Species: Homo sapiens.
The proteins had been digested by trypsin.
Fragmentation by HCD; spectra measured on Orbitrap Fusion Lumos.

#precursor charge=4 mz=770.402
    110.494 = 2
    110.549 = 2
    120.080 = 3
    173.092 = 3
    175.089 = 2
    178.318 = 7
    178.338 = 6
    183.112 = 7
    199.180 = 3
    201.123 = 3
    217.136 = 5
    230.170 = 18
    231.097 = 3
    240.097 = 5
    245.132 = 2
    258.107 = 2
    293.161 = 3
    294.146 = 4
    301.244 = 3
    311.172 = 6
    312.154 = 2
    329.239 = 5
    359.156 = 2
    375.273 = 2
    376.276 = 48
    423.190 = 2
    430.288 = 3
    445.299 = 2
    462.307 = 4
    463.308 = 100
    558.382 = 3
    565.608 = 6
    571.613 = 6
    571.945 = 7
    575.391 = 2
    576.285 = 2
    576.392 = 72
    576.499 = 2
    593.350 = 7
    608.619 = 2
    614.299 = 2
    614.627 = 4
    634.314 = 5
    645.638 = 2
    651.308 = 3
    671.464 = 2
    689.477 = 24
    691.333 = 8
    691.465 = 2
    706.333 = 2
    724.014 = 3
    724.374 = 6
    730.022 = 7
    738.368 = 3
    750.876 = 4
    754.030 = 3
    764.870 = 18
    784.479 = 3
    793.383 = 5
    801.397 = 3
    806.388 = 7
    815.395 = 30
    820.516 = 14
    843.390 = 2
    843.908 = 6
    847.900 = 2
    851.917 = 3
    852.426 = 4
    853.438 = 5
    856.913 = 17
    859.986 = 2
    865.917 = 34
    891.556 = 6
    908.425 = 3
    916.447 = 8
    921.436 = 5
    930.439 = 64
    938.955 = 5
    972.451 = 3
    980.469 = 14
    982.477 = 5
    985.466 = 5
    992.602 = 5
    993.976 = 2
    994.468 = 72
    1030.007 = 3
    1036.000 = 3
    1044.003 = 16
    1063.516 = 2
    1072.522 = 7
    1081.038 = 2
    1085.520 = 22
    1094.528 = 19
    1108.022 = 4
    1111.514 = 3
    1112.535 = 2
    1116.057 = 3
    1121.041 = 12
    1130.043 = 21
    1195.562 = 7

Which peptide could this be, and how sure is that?
(+229.16)-VTYMEEERNFTTEQVTAMLLSK(+229.16) [0.99]

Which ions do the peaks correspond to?
F immonium = 120.080, int. TA = 173.092, int. VT-H2O = 183.112, int. VT = 201.123, int. ML-CO = 217.136, tag ion = 230.170, int. TE = 231.097, int. EQ-H2O = 240.097, int. ML = 245.132, int. EQ = 258.107, a1 = 301.244, b1 = 329.239, int. TEQ = 359.156, y1 = 376.276, b2 = 430.288, y2-H2O = 445.299, y2 = 463.308, y3-H2O = 558.382, y3 = 576.392, b3 = 593.350, b8(2+) = 634.314, y4-H2O = 671.464, y4 = 689.477, b9(2+) = 691.333, b10(2+) = 764.870, b11-H2O(2+) = 806.388, b11(2+) = 815.395, y5 = 820.516, b5 = 853.438, b12-H2O(2+) = 856.913, b12(2+) = 865.917, y6 = 891.556, b13-H2O(2+) = 921.436, b13(2+) = 930.439, b6 = 982.477, b14-H2O(2+) = 985.466, y7 = 992.602, b14(2+) = 994.468, b15(2+) = 1044.003, b16-H2O(2+) = 1085.520, b16(2+) = 1094.528, b7 = 1111.514, b17-H2O(2+) = 1121.041, b17(2+) = 1130.043, b18(2+) = 1195.562

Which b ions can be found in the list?
b1, b2, b3, b5, b6, b7, b8, b9, b10, b11, b12, b13, b14, b15, b16, b17 and b18.

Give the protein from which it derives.
Heat shock 70 kDa protein 4 (HSPA4, P34932), residues 103 to 124.